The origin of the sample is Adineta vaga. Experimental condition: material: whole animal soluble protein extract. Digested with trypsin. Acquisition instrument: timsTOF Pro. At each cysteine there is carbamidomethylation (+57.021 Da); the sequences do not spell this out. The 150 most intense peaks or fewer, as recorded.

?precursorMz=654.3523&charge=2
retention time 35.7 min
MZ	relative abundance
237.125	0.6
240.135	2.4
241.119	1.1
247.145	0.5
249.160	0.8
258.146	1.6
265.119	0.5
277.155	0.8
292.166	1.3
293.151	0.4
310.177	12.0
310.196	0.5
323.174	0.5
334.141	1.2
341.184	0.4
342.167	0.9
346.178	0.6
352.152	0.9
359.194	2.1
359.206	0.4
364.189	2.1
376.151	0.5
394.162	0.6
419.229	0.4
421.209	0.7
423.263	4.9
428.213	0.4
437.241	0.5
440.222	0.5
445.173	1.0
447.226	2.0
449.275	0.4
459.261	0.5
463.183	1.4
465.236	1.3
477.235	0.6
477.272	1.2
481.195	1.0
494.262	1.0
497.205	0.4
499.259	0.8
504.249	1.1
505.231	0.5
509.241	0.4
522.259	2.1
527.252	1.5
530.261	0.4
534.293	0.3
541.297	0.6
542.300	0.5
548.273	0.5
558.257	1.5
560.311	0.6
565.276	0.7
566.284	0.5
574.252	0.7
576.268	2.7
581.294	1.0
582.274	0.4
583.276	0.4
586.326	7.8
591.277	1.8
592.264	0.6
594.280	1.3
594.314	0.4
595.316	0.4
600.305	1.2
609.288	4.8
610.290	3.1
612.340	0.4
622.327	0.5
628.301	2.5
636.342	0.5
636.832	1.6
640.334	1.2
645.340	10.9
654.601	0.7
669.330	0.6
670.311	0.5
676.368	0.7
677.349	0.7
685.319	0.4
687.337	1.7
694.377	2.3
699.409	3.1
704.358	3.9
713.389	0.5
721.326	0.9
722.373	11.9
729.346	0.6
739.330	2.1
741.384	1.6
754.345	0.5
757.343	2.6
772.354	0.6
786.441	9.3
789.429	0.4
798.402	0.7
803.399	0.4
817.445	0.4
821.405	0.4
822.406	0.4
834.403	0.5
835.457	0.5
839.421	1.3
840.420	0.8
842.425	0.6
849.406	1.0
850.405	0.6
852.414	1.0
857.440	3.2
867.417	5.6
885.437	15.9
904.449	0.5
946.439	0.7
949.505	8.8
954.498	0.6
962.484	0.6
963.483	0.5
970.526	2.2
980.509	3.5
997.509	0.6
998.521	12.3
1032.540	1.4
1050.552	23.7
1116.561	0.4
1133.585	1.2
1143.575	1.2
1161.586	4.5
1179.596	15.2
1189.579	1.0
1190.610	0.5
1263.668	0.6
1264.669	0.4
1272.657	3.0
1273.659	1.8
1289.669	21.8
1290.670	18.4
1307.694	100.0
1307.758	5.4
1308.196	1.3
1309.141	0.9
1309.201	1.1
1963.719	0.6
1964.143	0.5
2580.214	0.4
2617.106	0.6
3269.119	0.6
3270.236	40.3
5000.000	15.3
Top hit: KETYSIYIYK
P(correct): 0.99
Calculated monoisotopic mass: 1306.6809 Da
Precursor mass error: +7.0 ppm
Backbone bonds with an ion: 9 of 9
Precursor neutral mass: 1306.690 Da
Stretches of unproven order: none
Matched peaks: 310.18: y2, 423.26: y3, 586.33: y4, 699.41: y5, 786.44: y6, 949.51: y7, 1050.55: y8, 1179.60: y9, 258.15: b2, 359.19: b3, 522.26: b4, 609.29: b5, 722.37: b6, 885.44: b7, 998.52: b8, 1161.59: b9, 581.29: b9(2+), 292.17: y2-18, 293.15: y2-17, 1032.54: y8-18, 240.14: b2-18, 241.12: b2-17, 341.18: b3-18, 342.17: b3-17, 504.25: b4-18, 505.23: b4-17, 591.28: b5-18, 592.26: b5-17, 704.36: b6-18, 980.51: b8-18, 1143.58: b9-18, 494.26: a4, 694.38: a6, 857.44: a7, 970.53: a8, 1133.59: a9, 645.34: p-18(2+), 1307.69: p, 237.13: internal TY-28, 249.16: internal IY-28, 265.12: internal TY, 277.16: internal IY, 334.14: internal TYS-18, 346.18: internal YSI-18, 352.15: internal TYS, 364.19: internal YSI, 376.15: internal ETY-18, 394.16: internal ETY, 440.22: internal YIY, 465.24: internal TYSI, 477.27: internal SIYI, 481.20: internal ETYS, 527.25: internal YSIY, 610.29: b5 iso1